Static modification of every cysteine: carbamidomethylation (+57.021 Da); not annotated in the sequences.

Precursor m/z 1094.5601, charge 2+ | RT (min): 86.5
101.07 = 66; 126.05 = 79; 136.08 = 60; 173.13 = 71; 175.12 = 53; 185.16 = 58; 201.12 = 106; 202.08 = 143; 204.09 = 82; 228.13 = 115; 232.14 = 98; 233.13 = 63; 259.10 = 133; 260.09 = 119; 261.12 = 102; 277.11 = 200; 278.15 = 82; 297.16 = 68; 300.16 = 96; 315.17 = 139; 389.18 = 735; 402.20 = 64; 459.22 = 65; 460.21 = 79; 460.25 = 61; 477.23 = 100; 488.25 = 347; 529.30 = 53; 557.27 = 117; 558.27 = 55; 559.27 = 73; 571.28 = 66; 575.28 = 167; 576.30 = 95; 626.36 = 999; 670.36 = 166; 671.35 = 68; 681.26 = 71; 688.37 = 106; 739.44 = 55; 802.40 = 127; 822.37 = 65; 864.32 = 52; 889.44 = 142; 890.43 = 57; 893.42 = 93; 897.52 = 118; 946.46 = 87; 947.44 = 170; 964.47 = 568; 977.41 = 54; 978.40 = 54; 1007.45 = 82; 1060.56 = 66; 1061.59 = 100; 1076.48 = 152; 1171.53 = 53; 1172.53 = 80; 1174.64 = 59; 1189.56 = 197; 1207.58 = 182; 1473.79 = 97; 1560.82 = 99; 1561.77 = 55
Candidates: {"LADVDLSGN[Deamidated]Q[Deamidated]LYGTIPPSLGR": "50%", "LADVDLSGN[Deamidated]QLYGTIPPSLGR via the M+1 peak": "5%"}
A deamidated peptide is hard to tell from a heavier isotope of the unmodified one.
Observed mass: 2187.106 Da
Peak assignments for the first candidate:
626.36,y6
897.52,y9
232.14,y2
300.16,b3
136.08,imm(Y)
739.44,y7
1561.77,y15
529.30,y5
175.12,y1

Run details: The study's record names Physcomitrium patens and Arabidopsis thaliana. Protease: trypsin. Which instrument? Q Exactive.